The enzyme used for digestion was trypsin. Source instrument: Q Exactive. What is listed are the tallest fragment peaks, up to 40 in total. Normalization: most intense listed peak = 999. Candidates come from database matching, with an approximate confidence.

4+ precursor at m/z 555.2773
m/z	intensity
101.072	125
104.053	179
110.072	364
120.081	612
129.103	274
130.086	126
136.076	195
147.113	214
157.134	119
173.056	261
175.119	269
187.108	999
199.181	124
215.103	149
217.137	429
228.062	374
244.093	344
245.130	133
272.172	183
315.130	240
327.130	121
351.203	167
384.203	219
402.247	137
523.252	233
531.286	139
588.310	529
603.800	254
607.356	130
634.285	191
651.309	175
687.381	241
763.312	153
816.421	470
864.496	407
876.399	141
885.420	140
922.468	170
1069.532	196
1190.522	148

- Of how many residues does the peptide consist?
  A total of 21 residues.

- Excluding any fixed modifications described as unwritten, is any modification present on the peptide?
  None to report.

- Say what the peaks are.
  175.119 y1; 402.247 y3; 531.286 y4; 588.310 y5; 687.381 y6; 816.421 y7; 173.056 b2; 244.093 b3; 315.130 b4; 1190.522 b12; 101.072 immonium Q; 110.072 immonium H; 120.081 immonium F; 136.076 immonium Y

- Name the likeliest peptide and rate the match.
  DGAALGYSHGFNIVEVGEQVR
P(correct): 99%

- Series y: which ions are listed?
  y1, y3, y4, y5, y6 and y7.